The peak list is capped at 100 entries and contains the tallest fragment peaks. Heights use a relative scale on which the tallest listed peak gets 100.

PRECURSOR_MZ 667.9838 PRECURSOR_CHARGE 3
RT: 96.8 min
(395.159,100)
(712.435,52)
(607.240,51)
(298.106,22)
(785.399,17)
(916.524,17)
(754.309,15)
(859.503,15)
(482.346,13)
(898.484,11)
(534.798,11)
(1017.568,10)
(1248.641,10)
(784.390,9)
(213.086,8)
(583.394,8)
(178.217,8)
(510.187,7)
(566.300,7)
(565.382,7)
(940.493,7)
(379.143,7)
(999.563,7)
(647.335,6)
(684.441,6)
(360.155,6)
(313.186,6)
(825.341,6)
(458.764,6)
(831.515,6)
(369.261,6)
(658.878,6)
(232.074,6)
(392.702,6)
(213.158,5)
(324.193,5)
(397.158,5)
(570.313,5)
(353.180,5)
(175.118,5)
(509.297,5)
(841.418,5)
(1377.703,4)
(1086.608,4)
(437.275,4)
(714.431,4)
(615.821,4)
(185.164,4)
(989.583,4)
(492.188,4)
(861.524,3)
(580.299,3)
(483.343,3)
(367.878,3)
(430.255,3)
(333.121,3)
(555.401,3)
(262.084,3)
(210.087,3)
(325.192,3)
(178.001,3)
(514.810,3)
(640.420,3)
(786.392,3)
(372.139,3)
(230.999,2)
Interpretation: RIVITEFGTC[+57.0215]AFPDPC[+47.9847]K 90%
Error: -2.0 ppm | Intensity explained: 70% | Protein match: Retinoid isomerohydrolase (RPE65, Q16518) | Species: Homo sapiens | Precursor neutral mass: 2000.930 Da | Order not fixed by the main ion series: R1-V3, C16-K17
Fragment matches:
- 298.106: y2
- 395.159: y3
- 510.187: y4
- 607.240: y5
- 754.309: y6
- 825.341: y7
- 369.261: b3
- 482.346: b4
- 583.394: b5
- 712.435: b6
- 859.503: b7
- 430.255: b7 2+
- 916.524: b8
- 458.764: b8 2+
- 1017.568: b9
- 1248.641: b11
- 565.382: b5-H2O
- 999.563: b9-H2O
- 580.299: b10-H2O 2+
- 615.821: b11-H2O 2+
- 1377.703: b12-H2O
- 555.401: a5
- 684.441: a6
- 989.583: a9
- 185.164: int. IV-CO
- 213.086: int. PD
- 213.158: int. IV
- 232.074: int. C[+57.0215]A
- 262.084: int. TC[+57.0215]
- 333.121: int. TC[+57.0215]A
- 360.155: int. FPD
- 379.143: int. C[+57.0215]AF

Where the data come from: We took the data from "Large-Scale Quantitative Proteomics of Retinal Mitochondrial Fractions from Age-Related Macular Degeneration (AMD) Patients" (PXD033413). The analysed material came from Homo sapiens. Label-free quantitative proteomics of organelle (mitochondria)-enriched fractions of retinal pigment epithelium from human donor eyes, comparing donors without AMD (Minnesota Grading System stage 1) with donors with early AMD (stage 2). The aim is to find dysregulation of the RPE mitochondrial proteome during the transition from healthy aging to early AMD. Recorded for this sample: material: retinal pigment epithelium, organelle-enriched fraction; clinical group: no AMD (Minnesota Grading System stage 1). Digestion: trypsin. Which instrument? Orbitrap Fusion Lumos.